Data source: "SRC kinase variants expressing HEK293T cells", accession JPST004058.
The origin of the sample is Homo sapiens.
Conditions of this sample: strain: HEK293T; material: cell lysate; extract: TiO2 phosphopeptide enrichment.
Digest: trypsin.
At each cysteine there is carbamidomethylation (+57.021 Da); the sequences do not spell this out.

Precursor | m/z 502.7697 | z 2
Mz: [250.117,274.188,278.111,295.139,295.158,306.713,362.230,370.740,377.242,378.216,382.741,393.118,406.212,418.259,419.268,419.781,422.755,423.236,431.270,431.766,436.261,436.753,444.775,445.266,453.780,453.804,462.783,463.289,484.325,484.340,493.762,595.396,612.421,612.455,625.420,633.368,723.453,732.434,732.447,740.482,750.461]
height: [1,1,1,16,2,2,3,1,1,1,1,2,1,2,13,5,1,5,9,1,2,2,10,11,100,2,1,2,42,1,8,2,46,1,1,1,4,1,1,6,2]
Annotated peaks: {"y2+ +VR": 274.188, "y4+ +PI": 484.325, "y5+ +K": 612.421, "y5++": 306.713, "y6+ +Q": 740.482, "y6++": 370.740, "y7++ +P": 419.268, "b3+ +S[Phospho]PQ": 393.118, "y5-NH3+": 595.396, "y6-NH3+": 723.453, "y6-NH3++": 362.230, "b3-H3PO4+": 295.139, "b4-H3PO4+": 423.236, "b6-H3PO4+": 633.368, "precursor-H3PO4++": 453.780, "precursor-H2O++": 493.762}
Top candidate: S[Phospho]PQKPIVR [confident, 99%]
Chemical formula: C41H74N13O14P
Theoretical neutral mass: 1003.5216 Da
Intensity explained: 80%
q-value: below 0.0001
From protein: Serine/threonine-protein kinase B-raf (BRAF, P15056)
Residues: 151-158
Protein's organism: Homo sapiens
Measured neutral mass: 1003.525 Da
Order not fixed by the main ion series: P5-I6, V7-R8